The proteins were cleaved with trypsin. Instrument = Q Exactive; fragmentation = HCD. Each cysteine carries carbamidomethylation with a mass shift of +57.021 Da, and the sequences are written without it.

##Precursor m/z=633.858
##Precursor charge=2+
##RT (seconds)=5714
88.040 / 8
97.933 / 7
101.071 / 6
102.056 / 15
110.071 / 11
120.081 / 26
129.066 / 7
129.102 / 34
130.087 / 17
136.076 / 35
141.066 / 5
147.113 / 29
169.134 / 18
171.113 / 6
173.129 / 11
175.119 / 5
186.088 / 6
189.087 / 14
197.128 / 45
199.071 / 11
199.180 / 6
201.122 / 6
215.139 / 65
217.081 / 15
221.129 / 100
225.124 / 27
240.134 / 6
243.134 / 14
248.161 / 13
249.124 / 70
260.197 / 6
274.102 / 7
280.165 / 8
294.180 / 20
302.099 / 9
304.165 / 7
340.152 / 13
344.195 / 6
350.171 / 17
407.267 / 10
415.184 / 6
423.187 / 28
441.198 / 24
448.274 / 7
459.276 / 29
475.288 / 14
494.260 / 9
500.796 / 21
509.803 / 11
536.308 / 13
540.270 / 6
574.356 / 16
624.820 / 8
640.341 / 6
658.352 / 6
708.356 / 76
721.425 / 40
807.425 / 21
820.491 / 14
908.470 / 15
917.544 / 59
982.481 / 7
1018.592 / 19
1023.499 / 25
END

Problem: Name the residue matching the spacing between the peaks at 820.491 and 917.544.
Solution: The difference is 97.053, which corresponds to proline (P), residue mass 97.053.

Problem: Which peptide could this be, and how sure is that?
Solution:
1. TFTPVFVGSALK | almost certain, 99%

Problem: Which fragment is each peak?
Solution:
a2	221.13
b2	249.12
y9	917.54
y7	721.43
y1-H2O	129.10
y1	147.11
y9²⁺	459.28
immonium F	120.08
y10-H2O²⁺	500.80
y10	1018.59
b3	350.17
y1-NH3	130.09
y6	574.36
y8	820.49
y5	475.29
y10²⁺	509.80
int FVG	304.17
y2	260.20
int PVF	344.20

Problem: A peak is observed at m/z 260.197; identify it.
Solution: The peak at m/z 260.197 is the ion y2, which here means the last 2 residues (LK), charge 1+.